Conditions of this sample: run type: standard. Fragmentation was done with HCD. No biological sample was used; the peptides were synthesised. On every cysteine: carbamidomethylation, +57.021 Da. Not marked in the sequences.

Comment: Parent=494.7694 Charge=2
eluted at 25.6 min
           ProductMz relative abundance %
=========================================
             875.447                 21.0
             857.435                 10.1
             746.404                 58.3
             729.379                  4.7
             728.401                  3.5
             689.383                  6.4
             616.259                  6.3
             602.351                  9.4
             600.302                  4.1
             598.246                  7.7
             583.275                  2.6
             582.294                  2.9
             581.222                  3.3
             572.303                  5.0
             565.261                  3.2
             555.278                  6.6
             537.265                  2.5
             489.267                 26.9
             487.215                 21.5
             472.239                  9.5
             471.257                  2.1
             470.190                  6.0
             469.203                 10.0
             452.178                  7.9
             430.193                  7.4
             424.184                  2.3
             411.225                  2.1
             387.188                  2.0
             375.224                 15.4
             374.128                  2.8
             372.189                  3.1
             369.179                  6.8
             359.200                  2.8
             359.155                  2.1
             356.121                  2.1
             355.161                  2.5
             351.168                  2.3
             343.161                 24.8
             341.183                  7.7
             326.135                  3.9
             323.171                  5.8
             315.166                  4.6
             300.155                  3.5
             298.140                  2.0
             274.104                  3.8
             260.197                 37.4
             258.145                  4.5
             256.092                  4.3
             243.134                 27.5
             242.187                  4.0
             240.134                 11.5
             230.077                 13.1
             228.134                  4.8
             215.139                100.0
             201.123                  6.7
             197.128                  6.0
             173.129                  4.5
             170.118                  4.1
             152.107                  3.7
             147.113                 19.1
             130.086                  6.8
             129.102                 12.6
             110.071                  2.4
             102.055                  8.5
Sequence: LEGSINDIK [99%]
Modified residues: none; Formula: C42H73N11O16; Theoretical neutral mass: 987.5237 Da; Precursor error: +0.6 ppm; Measured neutral mass: 987.524 Da
Peak assignments:
imm. E 102.055
y1-H2O+ 129.102
y1-NH3+ 130.086
y1+ 147.113
int(SI-CO) 173.129
int(SI) 201.123
a2+ 215.139
int(IN) 228.134
int(ND) 230.077
int(GSI-H2O) 240.134
y2-H2O+ 242.187
b2+ 243.134
int(EGS-H2O) 256.092
int(GSI) 258.145
y2+ 260.197
int(EGS) 274.104
b3+ 300.155
int(SIN) 315.166
int(IND) 343.161
b4-H2O+ 369.179
int(GSIN) 372.189
y3+ 375.224
b4+ 387.188
int(SIND) 430.193
y4-H2O+ 471.257
y4-NH3+ 472.239
y4+ 489.267
y5+ 602.351
y6+ 689.383
y7-H2O+ 728.401
y7-NH3+ 729.379
y7+ 746.404
y8-H2O+ 857.435
y8+ 875.447